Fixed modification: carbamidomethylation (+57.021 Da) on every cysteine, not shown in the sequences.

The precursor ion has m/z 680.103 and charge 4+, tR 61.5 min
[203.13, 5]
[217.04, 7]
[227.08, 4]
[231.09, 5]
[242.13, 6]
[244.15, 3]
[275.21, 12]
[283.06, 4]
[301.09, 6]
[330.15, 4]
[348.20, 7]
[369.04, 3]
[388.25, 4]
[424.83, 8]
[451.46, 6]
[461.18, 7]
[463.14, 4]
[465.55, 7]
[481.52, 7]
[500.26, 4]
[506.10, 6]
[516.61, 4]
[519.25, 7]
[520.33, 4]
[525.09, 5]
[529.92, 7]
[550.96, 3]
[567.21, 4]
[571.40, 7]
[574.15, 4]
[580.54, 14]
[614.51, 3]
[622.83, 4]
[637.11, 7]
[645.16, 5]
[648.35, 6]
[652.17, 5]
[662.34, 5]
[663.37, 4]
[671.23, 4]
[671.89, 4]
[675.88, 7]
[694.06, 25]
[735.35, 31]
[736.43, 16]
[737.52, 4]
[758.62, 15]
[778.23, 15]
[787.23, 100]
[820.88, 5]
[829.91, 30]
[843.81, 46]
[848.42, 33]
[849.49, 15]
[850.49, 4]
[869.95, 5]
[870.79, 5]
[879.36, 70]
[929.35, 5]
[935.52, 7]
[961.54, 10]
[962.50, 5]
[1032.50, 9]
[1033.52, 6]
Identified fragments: 275.21 = y2 +KK; 388.25 = y3 +I; 519.25 = y4 +M; 648.35 = y5 +E; 735.35 = y6 +S; 848.42 = y7 +L; 424.83 = y7++; 961.54 = y8 +I; 1032.50 = y9 +A; 231.09 = b2 +TE; 645.16 = b5 +EER; 929.35 = b7 +FH; 694.06 = b11++; 758.62 = b12++ +E; 787.23 = b13++ +G; 843.81 = b14++ +L; 879.36 = b15++ +A; 935.52 = b16++ +I; 203.13 = a2; 580.54 = b9++ or b15-H2O+++; 778.23 = b13-H2O++ or b13-NH3++; 736.43 = y6 isotope; 849.49 = y7 isotope; 962.50 = y8 isotope; 1033.52 = y9 isotope
Candidate sequences:
#1 TEEERFHETLNEGLAILSEMIKK (99%)
PTMs: none | Intensity explained: 69% | From protein: Alanine--tRNA ligase (alaS, O34526) | Location: 356-378 | Residues whose order the peaks leave open: T1-E2, E3-R5, F6-H7, E8-N11

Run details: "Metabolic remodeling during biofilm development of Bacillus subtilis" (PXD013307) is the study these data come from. Organism: Bacillus subtilis subsp. subtilis NCIB 3610 = ATCC 6051 = DSM 10. Cleavage enzyme: trypsin. The experiment used HCD for fragmentation. Expect fragment mass errors of up to 0.5 m/z.